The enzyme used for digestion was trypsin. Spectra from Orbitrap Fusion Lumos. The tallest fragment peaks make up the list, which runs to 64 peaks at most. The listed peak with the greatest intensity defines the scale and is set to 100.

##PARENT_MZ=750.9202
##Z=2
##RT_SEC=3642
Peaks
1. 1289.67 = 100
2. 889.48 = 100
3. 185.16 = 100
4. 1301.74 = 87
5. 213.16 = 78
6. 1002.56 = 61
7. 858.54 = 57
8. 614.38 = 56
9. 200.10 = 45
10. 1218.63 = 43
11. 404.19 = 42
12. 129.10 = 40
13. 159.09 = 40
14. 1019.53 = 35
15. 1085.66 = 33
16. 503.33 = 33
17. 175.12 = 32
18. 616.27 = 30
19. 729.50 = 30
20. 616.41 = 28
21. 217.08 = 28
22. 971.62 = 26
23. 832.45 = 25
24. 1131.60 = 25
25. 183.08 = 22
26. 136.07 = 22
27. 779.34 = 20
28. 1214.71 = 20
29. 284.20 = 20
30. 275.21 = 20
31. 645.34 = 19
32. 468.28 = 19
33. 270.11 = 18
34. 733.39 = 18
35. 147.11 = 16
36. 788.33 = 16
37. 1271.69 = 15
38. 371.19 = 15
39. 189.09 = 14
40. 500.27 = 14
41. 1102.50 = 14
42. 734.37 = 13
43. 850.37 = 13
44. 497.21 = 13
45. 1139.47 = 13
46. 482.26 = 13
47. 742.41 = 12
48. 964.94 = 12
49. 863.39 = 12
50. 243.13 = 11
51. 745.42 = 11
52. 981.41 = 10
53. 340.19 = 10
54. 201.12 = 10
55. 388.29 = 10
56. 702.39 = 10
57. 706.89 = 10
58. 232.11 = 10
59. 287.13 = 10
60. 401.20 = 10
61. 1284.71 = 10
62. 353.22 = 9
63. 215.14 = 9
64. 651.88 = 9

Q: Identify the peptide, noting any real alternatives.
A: AQSENLELLSLKR (confident)

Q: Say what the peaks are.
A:
m/z 175.12: y1
m/z 183.08: b2-NH3
m/z 200.10: b2
m/z 270.11: b3-NH3
m/z 287.13: b3
m/z 503.33: y4
m/z 616.41: y5
m/z 706.89: y12-NH3^2+
m/z 729.50: y6
m/z 742.41: p-NH3^2+
m/z 858.54: y7
m/z 971.62: y8
m/z 1085.66: y9
m/z 1214.71: y10
m/z 1284.71: y11-NH3
m/z 1301.74: y11

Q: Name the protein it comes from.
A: Hyccin (HYCC1, Q9BYI3), residues 413 to 425.

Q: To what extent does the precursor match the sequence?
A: Using the theoretical m/z of 750.9227, one obtains an error of -3.3 ppm.

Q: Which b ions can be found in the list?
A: b2 and b3.

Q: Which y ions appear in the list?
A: y1, y4, y5, y6, y7, y8, y9, y10 and y11.